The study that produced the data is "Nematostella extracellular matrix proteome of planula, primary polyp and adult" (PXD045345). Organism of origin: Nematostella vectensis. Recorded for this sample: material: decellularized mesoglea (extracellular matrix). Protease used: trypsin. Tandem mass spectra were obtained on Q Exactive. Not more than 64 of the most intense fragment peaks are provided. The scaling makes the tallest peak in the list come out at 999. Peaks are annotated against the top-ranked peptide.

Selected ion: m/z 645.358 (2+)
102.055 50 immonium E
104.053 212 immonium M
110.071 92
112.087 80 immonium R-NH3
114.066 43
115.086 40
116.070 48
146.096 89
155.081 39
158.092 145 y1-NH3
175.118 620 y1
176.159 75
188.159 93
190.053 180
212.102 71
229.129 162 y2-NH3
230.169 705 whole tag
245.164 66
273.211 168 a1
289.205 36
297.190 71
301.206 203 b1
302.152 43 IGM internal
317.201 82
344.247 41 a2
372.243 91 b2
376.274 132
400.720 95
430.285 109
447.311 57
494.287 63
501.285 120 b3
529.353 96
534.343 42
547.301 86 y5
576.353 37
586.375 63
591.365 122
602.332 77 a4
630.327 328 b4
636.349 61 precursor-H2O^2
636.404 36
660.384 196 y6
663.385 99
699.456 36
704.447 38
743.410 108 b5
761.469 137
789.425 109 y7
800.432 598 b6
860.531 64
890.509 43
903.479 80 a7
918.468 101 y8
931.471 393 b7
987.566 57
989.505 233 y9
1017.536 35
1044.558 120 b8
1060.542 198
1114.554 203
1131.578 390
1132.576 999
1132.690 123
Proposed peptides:
- (+229.16)-AAEEIGMIAR | 0.99
Modifications: a TMT 6/10/11-plex tag on the N-terminus; Formula: C52[13C]4H97N14[15N]O17S; Calculated mass: 1288.7012 Da; Matched intensity: 54%; Backbone bonds with an ion: 9 of 9; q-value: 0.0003; Protein's organism: Nematostella vectensis; Residues the ladder does not order: none